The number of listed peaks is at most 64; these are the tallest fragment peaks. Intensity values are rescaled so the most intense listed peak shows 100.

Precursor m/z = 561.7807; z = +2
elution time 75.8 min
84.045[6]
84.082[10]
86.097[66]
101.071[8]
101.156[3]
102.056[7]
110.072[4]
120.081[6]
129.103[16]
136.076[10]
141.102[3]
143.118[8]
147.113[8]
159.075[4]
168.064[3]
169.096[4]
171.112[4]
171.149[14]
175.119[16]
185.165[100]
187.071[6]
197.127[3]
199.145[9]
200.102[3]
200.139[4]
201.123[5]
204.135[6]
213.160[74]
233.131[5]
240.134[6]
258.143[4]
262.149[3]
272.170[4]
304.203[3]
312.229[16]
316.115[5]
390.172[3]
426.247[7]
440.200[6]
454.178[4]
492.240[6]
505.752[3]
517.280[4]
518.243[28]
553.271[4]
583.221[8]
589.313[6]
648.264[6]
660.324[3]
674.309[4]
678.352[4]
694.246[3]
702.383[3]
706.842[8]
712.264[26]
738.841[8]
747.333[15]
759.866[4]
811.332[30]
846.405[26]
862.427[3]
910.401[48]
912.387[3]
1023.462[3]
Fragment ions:
147.11,y1
454.18,y3
583.22,y4
712.26,y5
811.33,y6
910.40,y7
213.16,b2
312.23,b3
129.10,y1-H2O
648.26,y5-CH4SO
747.33,y6-CH4SO
846.41,y7-CH4SO
185.17,a2
553.27,precursor-NH3++
171.15,internal VV-CO
199.15,internal VV
84.05,imm. E-H2O
84.08,imm. K-NH3
86.10,imm. L/I
102.06,imm. E
Peptide call: VIVVEEC(cam)M(ox)K
Match probability: 0.99
Elemental formula: C47H83N11O16S2 | Monoisotopic mass: 1121.5461 Da | Precursor error: +0.7 ppm | Matched intensity: 67% | Bond coverage: 6 of 8 | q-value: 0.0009 | Neutral mass: 1121.547 Da | Order not shown by the fragments: V1-I2, C7-M8

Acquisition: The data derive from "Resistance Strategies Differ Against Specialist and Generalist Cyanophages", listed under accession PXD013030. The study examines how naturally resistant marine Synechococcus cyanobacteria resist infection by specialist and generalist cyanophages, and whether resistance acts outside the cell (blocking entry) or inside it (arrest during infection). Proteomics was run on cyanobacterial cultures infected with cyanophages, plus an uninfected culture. Recorded for this sample: organism: Synechococcus; treatment: cyanophage infection. Peptides were produced with trypsin as the protease. For these measurements the instrument was Q Exactive and fragmentation was done by HCD.